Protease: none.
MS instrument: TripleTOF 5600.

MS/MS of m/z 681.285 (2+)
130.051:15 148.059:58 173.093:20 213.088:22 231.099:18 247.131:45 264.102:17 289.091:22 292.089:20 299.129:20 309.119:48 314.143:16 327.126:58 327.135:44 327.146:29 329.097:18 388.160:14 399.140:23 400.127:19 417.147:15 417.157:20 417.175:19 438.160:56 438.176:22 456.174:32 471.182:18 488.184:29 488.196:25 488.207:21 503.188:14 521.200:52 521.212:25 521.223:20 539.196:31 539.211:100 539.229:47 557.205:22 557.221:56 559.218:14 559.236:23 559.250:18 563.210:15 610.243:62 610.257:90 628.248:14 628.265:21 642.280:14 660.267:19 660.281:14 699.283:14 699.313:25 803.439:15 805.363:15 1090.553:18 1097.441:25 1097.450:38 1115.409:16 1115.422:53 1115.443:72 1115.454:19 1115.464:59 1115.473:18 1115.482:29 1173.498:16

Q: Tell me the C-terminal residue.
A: Glutamate, symbol E.

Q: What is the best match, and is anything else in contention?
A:
1) [-17.0265]-QNTETAAQCNAVE (0.99)

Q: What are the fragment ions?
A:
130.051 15 y1-18
148.059 58 y1
173.093 20 unassigned
213.088 22 unassigned
231.099 18 unassigned
247.131 45 y2
264.102 17 unassigned
289.091 22 unassigned
292.089 20 unassigned
299.129 20 unassigned
309.119 48 b3-18
314.143 16 unassigned
327.126 58 b3
327.135 44 unassigned
327.146 29 unassigned
329.097 18 unassigned
388.160 14 unassigned
399.140 23 unassigned
400.127 19 unassigned
417.147 15 unassigned
417.157 20 internal AQCN
417.175 19 unassigned
438.160 56 b4-18
438.176 22 unassigned
456.174 32 b4
471.182 18 unassigned
488.184 29 unassigned
488.196 25 unassigned
488.207 21 unassigned
503.188 14 unassigned
521.200 52 unassigned
521.212 25 unassigned
521.223 20 unassigned
539.196 31 unassigned
539.211 100 b5-18
539.229 47 unassigned
557.205 22 unassigned
557.221 56 b5
559.218 14 unassigned
559.236 23 unassigned
559.250 18 unassigned
563.210 15 unassigned
610.243 62 b6-18
610.257 90 unassigned
628.248 14 unassigned
628.265 21 b6
642.280 14 unassigned
660.267 19 unassigned
660.281 14 unassigned
699.283 14 b7
699.313 25 unassigned
803.439 15 unassigned
805.363 15 y8
1090.553 18 unassigned
1097.441 25 b11-18
1097.450 38 unassigned
1115.409 16 unassigned
1115.422 53 unassigned
1115.443 72 b11
1115.454 19 unassigned
1115.464 59 unassigned
1115.473 18 unassigned
1115.482 29 unassigned
1173.498 16 unassigned

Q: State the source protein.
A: Prosaposin (PSAP, P07602), residues 504 to 516.

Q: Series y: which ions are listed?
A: y1, y2 and y8.

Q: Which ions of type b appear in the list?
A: b3, b4, b5, b6, b7 and b11.

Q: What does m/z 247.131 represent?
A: m/z 247.131 is y2: the last 2 residues (VE), charge 1+.